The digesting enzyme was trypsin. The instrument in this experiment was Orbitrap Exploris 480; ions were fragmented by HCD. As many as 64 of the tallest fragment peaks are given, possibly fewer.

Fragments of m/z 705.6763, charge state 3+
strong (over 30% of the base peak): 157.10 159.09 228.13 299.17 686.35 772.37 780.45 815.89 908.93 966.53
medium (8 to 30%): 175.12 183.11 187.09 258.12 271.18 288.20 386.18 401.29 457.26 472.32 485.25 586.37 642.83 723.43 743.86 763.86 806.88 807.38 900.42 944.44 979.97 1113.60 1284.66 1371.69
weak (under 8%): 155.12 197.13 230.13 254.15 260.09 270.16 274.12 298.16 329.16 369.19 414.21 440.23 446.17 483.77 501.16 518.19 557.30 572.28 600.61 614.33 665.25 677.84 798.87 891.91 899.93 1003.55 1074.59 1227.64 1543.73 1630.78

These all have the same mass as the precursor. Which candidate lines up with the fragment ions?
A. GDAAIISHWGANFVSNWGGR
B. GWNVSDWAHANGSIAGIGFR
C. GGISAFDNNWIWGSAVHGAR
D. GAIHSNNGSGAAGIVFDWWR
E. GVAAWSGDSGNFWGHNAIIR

GVAAWSGDSGNFWGHNAIIR, listed as E. In terms of matched b and y ions, the counts are 2 for A, 1 for B, 5 for C, 1 for D and 30 for E.

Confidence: near certain
Labelled peaks:
m/z 157.10: b2+
m/z 159.09: immonium W
m/z 175.12: y1+
m/z 228.13: b3+
m/z 230.13: internal-AW-CO
m/z 258.12: internal-AW
m/z 260.09: internal-SGD
m/z 271.18: y2-NH3+
m/z 274.12: internal-WS
m/z 288.20: y2+
m/z 299.17: b4+
m/z 329.16: internal-AAW
m/z 401.29: y3+
m/z 446.17: internal-WSGD
m/z 457.26: a5+
m/z 472.32: y4+
m/z 483.77: y8++
m/z 485.25: b5+
m/z 557.30: y9++
m/z 572.28: b6+
m/z 586.37: y5+
m/z 614.33: y10++
m/z 642.83: y11++
m/z 677.84: y12-NH3++
m/z 686.35: y12++
m/z 723.43: y6+
m/z 743.86: y13++
m/z 763.86: y14-NH3++
m/z 772.37: y14++
m/z 780.45: y7+
m/z 806.88: y15-H2O++
m/z 807.38: y15-NH3++
m/z 815.89: y15++
m/z 899.93: y16-H2O++
m/z 900.42: y16-NH3++
m/z 908.93: y16++
m/z 944.44: y17++
m/z 966.53: y8+
m/z 979.97: y18++
m/z 1113.60: y9+
m/z 1227.64: y10+
m/z 1284.66: y11+
m/z 1371.69: y12+
m/z 1543.73: y14+
m/z 1630.78: y15+